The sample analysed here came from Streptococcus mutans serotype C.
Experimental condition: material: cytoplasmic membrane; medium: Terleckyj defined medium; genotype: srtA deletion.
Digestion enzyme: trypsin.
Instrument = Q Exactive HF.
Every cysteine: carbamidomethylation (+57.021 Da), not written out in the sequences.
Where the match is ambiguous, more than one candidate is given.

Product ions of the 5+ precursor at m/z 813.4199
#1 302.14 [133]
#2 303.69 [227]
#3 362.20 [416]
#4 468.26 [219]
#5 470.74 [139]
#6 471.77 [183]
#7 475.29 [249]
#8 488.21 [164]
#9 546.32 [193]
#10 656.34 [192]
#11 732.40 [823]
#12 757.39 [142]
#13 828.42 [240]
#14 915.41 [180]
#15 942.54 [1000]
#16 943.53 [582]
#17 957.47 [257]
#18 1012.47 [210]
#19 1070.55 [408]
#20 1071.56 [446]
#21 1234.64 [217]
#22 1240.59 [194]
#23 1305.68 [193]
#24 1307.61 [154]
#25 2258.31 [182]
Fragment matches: y4 362.20, y5 +I 475.29, y6 +A 546.32, y7 +W 732.40, y9 +PI 942.54, y9++ 471.77, y11 +YE 1234.64, y12 +A 1305.68, b3 +TAE 302.14, b4 +W 488.21, b8 915.41, b20++ 1071.56, int(PIWA) 468.26
Best match: TAEWIEGQITADLKGLSAEQVSSMVIAYEPIWAIGTGK
Certainty: 90%
Formula: C183H288N44O58S
Calculated monoisotopic mass: 4062.0660 Da
Precursor mass error: -0.7 ppm
Bond coverage: 11 of 37
From protein: Triosephosphate isomerase (tpiA, P72484)
Residues: 140-177
Precursor neutral mass: 4062.063 Da
Order not shown by the fragments: T1-E3, I5-Q8, I9-Q20, V21-I26, Y28-E29, P30-I31, G35-K38